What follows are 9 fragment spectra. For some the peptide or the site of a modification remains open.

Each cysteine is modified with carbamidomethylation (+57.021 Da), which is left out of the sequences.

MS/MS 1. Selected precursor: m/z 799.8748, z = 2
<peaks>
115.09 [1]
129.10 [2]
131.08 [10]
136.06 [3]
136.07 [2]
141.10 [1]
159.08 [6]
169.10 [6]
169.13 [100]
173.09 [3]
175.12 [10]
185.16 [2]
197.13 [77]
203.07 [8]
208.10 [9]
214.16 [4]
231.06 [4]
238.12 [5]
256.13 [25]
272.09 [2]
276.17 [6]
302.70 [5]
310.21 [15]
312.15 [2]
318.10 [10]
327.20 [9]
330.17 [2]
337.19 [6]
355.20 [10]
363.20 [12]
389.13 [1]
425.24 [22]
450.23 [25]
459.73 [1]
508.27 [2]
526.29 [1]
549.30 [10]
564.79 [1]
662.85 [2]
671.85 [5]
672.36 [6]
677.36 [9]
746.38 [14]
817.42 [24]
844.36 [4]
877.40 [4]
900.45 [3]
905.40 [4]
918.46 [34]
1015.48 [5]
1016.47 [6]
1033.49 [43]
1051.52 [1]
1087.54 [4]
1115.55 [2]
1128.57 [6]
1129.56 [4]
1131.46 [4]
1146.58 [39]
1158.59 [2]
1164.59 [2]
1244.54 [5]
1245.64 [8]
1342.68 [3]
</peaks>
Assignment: SAPVLDTAS[Phospho]QVSSTR, high, 99%
From protein: Phosphatidylserine decarboxylase proenzyme 2 (PSD2, Q1K8E2)
Observed mass: 1597.735 Da
Fragment annotation: 131.08 a2+, 159.08 b2+, 169.13 internal-PV-CO, 173.09 internal-TA, 175.12 y1+, 197.13 internal-PV, 238.12 b3-H2O+, 256.13 b3+, 276.17 y2+, 310.21 internal-PVL, 312.15 internal-LDT-H2O, 327.20 a4+, 330.17 internal-LDT, 337.19 b4-H2O+, 355.20 b4+, 363.20 y3+, 425.24 internal-PVLD, 450.23 y4+, 459.73 y9-H3PO4++, 526.29 internal-PVLDT, 549.30 y5+, 671.85 y13-H3PO4++, 672.36 y13-H3PO4++ 13C, 677.36 y6+, 746.38 y7-H3PO4+, 817.42 y8-H3PO4+, 844.36 y7+, 918.46 y9-H3PO4+, 1033.49 y10-H3PO4+, 1131.46 y10+, 1146.58 y11-H3PO4+, 1244.54 y11+, 1245.64 y12-H3PO4+, 1342.68 y13-H3PO4+

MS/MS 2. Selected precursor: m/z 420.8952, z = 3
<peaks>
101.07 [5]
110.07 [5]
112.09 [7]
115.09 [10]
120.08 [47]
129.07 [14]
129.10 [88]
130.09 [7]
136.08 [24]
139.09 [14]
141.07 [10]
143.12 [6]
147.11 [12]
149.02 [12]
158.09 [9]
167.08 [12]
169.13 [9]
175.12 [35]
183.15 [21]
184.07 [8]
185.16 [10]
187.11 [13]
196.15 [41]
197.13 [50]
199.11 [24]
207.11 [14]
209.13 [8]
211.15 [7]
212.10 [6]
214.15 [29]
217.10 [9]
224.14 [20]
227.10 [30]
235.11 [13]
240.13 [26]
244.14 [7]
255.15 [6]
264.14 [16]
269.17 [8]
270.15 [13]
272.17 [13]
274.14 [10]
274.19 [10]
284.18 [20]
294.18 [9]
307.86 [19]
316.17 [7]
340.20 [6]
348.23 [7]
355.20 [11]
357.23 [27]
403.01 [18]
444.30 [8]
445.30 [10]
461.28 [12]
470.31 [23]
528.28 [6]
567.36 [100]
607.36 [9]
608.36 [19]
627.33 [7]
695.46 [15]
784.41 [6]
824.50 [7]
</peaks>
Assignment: [Gln->pyro-Glu]-QLAQYSVANRK, low, 50%; alternatively TSGESARSVIPR as its M+1 isotope, very low, 5%; alternatively other, low, 45%
Different peptides fit this precursor.
Observed mass: 1259.664 Da
Fragment annotation (top candidate): 101.07 immonium Q, 112.09 immonium R-NH3, 129.10 y1-H2O+, 130.09 y1-NH3+, 136.08 immonium Y, 147.11 y1+, 197.13 a2+, 207.11 b2-H2O+, 209.13 y3++, 294.18 y5++

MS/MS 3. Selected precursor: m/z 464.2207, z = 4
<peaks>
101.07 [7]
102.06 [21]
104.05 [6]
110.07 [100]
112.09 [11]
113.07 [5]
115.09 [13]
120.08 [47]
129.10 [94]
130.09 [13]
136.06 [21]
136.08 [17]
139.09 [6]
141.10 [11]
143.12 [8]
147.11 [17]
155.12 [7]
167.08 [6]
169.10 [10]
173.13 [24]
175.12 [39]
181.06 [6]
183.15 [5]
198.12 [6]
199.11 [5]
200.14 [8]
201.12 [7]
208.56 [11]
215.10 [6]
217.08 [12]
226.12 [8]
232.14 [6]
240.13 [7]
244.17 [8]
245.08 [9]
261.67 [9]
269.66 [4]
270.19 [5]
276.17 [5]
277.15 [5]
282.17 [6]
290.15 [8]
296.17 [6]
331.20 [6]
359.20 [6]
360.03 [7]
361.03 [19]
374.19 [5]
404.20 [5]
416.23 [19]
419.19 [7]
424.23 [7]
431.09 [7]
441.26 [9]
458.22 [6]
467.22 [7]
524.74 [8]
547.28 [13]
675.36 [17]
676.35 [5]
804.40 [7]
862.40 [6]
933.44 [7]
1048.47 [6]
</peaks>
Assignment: KRSS[Phospho]PAVDEEGMRPSK, medium, 70%; alternatively KRS[Phospho]SPAVDEEGMRPSK, very low, 20%
The site of the modification is ambiguous.
From protein: DNA (cytosine-5-)-methyltransferase (dim-2, Q3Y3Z1)
Observed mass: 1852.854 Da
Fragment annotation (top candidate): 102.06 immonium E, 104.05 immonium M, 112.09 immonium R-NH3, 129.10 y1-H2O+, 130.09 y1-NH3+, 147.11 y1+, 269.66 b5-H3PO4++, 331.20 y3+, 441.26 b4-H3PO4+, 458.22 y8-H2O++, 467.22 y8++, 524.74 y9++, 675.36 y6+, 804.40 y7+, 933.44 y8+, 1048.47 y9+

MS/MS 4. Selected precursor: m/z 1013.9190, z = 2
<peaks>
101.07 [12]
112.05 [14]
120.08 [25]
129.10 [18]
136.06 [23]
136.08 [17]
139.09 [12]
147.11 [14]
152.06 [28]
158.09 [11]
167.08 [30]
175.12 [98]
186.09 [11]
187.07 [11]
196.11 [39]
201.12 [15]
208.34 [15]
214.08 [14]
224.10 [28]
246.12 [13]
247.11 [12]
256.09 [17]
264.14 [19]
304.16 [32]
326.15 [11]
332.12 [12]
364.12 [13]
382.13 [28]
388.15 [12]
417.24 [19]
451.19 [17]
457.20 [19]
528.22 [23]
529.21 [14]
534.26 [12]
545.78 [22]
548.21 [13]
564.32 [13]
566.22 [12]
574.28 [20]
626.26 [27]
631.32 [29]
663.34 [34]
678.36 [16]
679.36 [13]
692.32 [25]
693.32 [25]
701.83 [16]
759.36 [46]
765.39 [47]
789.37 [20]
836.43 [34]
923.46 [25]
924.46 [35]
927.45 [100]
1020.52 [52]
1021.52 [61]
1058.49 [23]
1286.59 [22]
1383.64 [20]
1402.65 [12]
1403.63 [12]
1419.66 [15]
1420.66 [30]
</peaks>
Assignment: QYGAGS[Phospho]PPMMPAPQNMNR, fairly high, 90%
From protein: Uncharacterized protein (NCU02272, Q7S594)
Observed mass: 2025.823 Da
Fragment annotation: 101.07 a1+, 136.08 immonium Y, 158.09 y1-NH3+, 175.12 y1+, 186.09 internal-GAG, 264.14 a2+, 326.15 internal-PPM, 332.12 b3-NH3+, 692.32 y12++, 759.36 y6+, 927.45 y8+, 1058.49 y9+, 1286.59 y11+, 1383.64 y12+

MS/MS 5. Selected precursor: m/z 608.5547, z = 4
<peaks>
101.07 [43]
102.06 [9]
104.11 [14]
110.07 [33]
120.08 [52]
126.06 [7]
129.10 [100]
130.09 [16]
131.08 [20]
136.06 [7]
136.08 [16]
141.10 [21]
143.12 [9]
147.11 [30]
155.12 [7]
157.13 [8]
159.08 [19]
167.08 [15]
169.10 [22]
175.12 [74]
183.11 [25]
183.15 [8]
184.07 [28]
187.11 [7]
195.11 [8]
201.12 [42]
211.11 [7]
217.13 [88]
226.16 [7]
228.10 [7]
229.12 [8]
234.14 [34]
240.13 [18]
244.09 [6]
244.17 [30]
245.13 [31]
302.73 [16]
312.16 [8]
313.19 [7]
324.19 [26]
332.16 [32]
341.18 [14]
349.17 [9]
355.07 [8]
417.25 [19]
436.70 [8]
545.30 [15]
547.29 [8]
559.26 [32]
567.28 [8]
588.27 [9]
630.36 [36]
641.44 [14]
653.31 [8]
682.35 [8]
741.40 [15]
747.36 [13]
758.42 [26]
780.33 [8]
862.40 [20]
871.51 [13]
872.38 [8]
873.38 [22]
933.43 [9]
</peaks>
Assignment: SAS[Phospho]IAQVHDTATQVALQNVIER, low, 40%; alternatively SASIAQVHDT[Phospho]ATQVALQNVIER, very low, 25%; alternatively SASIAQVHDTAT[Phospho]QVALQNVIER, very low, 20%; alternatively other, very low, 15%
The site of the modification is ambiguous.
From protein: 26S proteasome regulatory subunit RPN2 (rpn-2, Q7S0G3)
Observed mass: 2430.190 Da
Fragment annotation (top candidate): 101.07 immonium Q, 102.06 immonium E, 110.07 immonium H, 131.08 a2+, 159.08 b2+, 175.12 y1+, 228.10 b3-H3PO4+, 313.19 internal-IAQ, 341.18 b4-H3PO4+, 417.25 y3+, 630.36 y5+, 741.40 y6-NH3+, 758.42 y6+, 871.51 y7+

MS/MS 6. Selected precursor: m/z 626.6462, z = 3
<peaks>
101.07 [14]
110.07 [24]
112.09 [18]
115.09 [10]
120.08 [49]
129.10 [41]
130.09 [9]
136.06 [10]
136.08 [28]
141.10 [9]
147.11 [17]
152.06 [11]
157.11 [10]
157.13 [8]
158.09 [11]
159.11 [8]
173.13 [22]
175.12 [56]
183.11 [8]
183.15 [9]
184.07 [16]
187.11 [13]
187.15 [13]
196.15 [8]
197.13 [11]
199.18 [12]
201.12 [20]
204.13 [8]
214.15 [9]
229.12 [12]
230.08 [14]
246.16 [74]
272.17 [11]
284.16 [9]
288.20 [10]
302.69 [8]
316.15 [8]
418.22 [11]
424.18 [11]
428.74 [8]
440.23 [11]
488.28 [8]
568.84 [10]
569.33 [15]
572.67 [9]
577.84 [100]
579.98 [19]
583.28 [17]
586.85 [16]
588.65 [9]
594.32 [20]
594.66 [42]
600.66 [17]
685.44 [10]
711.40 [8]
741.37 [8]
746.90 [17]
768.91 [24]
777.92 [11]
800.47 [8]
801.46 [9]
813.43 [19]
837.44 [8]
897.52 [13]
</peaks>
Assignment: RS[Phospho]STQAQLLSTHALER, low, 40%; alternatively RSS[Phospho]TQAQLLSTHALER, very low, 25%; alternatively RSST[Phospho]QAQLLSTHALER, very low, 20%
The site of the modification is ambiguous.
From protein: VPS37 C-terminal domain-containing protein (NCU09900, Q7S1Z9)
Observed mass: 1876.917 Da
Fragment annotation (top candidate): 101.07 immonium Q, 110.07 immonium H, 112.09 immonium R-NH3, 157.11 y1-H2O+, 158.09 y1-NH3+, 175.12 y1+, 488.28 y4+, 741.37 b7-H3PO4+, 768.91 y14-H2O++, 777.92 y14++, 813.43 y7+

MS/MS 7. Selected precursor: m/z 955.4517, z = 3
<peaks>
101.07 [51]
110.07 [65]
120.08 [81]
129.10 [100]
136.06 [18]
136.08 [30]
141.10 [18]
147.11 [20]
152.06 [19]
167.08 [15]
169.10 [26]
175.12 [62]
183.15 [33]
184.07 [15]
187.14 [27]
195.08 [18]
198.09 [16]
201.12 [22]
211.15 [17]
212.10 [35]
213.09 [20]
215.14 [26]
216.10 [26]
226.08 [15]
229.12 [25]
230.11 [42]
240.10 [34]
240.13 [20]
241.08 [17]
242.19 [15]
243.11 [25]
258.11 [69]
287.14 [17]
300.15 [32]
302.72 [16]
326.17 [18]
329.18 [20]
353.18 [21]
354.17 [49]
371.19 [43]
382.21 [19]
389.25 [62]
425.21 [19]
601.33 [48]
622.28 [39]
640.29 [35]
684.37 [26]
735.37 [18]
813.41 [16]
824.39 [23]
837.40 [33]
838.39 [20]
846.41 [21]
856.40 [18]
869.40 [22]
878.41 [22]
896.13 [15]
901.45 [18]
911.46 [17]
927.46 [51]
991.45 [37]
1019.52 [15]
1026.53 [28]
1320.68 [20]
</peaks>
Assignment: QELANTLLKPSTSSS[Phospho]HVNEM[Oxidation]PDLTR, very low, 35%; alternatively QELANTLLKPSTSS[Phospho]SHVNEM[Oxidation]PDLTR, very low, 20%; alternatively QELANTLLKPS[Phospho]TSSSHVNEM[Oxidation]PDLTR, very low, 15%; alternatively QELANTLLKPSTS[Phospho]SSHVNEM[Oxidation]PDLTR, very low, 10%; alternatively other, very low, 20%
The site of the modification is ambiguous.
Observed mass: 2863.333 Da
Fragment annotation (top candidate): 101.07 a1+, 110.07 immonium H, 175.12 y1+, 230.11 a2+, 240.10 b2-H2O+, 241.08 b2-NH3+, 258.11 b2+, 287.14 internal-ANT, 326.17 internal-PDL, 329.18 internal-NTL, 353.18 b3-H2O+, 354.17 b3-NH3+, 371.19 b3+, 389.25 y3+, 425.21 b4-NH3+, 601.33 y5+, 640.29 b6-NH3+, 684.37 y6-CH4SO+, 813.41 y7-CH4SO+, 878.41 y16-H3PO4++, 927.46 y8-CH4SO+, 991.45 y8+, 1026.53 y9-CH4SO+

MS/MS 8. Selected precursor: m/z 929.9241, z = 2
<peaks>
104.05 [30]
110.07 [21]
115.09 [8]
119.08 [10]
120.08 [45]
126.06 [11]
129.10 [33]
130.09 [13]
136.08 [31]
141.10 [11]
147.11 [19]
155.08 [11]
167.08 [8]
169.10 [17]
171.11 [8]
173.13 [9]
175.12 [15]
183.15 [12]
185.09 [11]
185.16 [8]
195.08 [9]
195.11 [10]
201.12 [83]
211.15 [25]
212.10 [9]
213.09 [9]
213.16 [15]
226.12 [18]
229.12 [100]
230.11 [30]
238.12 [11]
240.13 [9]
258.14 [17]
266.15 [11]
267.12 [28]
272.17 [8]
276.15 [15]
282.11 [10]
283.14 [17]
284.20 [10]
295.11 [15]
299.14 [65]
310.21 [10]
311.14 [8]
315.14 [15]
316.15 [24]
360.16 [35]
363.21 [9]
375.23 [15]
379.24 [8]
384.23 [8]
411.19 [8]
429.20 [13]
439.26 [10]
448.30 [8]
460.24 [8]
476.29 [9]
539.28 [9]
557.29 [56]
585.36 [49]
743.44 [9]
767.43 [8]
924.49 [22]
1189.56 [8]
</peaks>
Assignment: DIMYFTDDDGTPLVEK, high, 99%
From protein: 6-phosphogluconate dehydrogenase, decarboxylating (ppm-2, Q7SFZ4)
Observed mass: 1857.834 Da
Fragment annotation: 104.05 immonium M, 120.08 immonium F, 129.10 y1-H2O+, 130.09 y1-NH3+, 136.08 immonium Y, 147.11 y1+, 201.12 a2+, 229.12 b2+, 258.14 y2-H2O+, 276.15 y2+, 310.21 internal-PLV, 360.16 b3+, 375.23 y3+, 439.26 internal-PLVE, 585.36 y5+, 1189.56 y11+

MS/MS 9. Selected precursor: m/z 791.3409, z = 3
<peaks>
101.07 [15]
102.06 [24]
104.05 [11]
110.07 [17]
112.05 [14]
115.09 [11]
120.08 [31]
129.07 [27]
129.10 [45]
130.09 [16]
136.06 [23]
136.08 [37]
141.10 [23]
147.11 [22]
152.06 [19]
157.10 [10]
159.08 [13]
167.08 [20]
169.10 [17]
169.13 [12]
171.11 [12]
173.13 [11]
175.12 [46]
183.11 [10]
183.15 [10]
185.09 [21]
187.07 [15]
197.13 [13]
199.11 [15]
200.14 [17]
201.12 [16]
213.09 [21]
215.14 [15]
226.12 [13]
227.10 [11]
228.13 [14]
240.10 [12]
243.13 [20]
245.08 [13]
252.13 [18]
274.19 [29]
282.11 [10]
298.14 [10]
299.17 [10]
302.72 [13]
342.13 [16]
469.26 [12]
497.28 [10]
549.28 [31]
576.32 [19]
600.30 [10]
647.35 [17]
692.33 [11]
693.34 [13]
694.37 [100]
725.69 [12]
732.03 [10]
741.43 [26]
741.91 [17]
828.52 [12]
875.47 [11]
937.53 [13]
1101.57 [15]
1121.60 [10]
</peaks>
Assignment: S[Phospho]VEGGAGVDSSMNPEDLASQSVR, medium, 75%; alternatively SVEGGAGVDSS[Phospho]MNPEDLASQSVR, very low, 5%; alternatively SVEGGAGVDS[Phospho]SMNPEDLASQSVR, very low, 5%
The site of the modification is ambiguous.
From protein: Neuronal-specific septin-3 (NCU02464, Q7RW14)
Observed mass: 2371.001 Da
Fragment annotation (top candidate): 101.07 immonium Q, 102.06 immonium E, 104.05 immonium M, 169.10 b2-H3PO4+, 175.12 y1+, 274.19 y2+, 298.14 b3-H3PO4+, 576.32 y5+, 647.35 y6+, 875.47 y8+, 1101.57 y10+

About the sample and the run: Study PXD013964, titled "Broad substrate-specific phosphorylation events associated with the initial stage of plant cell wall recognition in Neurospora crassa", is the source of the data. Organism: Neurospora crassa. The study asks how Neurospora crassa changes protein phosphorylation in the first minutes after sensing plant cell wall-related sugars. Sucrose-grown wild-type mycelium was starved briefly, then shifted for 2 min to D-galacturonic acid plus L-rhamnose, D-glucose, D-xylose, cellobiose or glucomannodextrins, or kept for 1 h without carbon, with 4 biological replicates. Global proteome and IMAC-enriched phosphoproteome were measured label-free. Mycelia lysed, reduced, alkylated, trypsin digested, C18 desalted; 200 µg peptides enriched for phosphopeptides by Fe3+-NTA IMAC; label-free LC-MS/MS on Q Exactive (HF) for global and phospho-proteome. Proteolytic enzyme: trypsin.